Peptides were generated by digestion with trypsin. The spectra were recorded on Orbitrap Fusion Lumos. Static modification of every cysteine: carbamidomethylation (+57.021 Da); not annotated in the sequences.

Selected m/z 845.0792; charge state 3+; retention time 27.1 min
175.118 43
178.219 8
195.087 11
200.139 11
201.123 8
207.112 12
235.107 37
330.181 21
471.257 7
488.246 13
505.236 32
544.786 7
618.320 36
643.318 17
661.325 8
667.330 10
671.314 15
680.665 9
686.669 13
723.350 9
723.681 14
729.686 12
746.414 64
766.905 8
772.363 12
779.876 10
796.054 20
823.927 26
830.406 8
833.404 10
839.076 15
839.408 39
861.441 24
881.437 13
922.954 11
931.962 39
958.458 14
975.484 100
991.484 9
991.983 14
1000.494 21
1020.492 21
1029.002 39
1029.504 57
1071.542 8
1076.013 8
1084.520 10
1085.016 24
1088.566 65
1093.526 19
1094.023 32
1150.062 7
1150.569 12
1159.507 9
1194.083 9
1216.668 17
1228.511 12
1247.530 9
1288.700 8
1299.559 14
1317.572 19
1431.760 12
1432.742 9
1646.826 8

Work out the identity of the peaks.
y8+ 975.484; y9+ 1088.566; y6+ 746.414; y19++ 13C 1029.504; y1+ 175.118; precursor-NH3+++ 839.408; y19++ 1029.002; y17++ 931.962; b2+ 235.107; y5+ 618.320; y20++ 13C 1094.023; y4+ 505.236; y15++ 823.927; y20-NH3++ 1085.016; y7+ 861.441; y19-NH3++ 1020.492; b3-H2O+ 330.181; y18++ 1000.494; y22+++ 796.054; b13+ 1317.572; y20++ 1093.526; y10+ 1216.668; a6+ 643.318; b6+ 671.314; precursor-H2O+++ 839.076; y18-NH3++ 991.983; b13-H2O+ 1299.559; b18++ 958.458; y8++ 488.246; y16++ 881.437; b7+ 772.363; y13+ 1431.760; a2+ 207.112; b12-H2O+ 1228.511; y21++ 13C 1150.569; int AK 200.139; y17-H2O++ 922.954; int GH 195.087; b15++ 779.876; y20-H2O++ 1084.520; y18-H2O++ 991.484; b11+ 1159.507; y9-NH3+ 1071.542; y14++ 766.905; int SI 201.123; y15+ 1646.826; y9++ 544.786; y21++ 1150.062; int KIND 471.257

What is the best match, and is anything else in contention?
{"FSIEGHTDNTGSAKINDKLSQDR": "very strong"}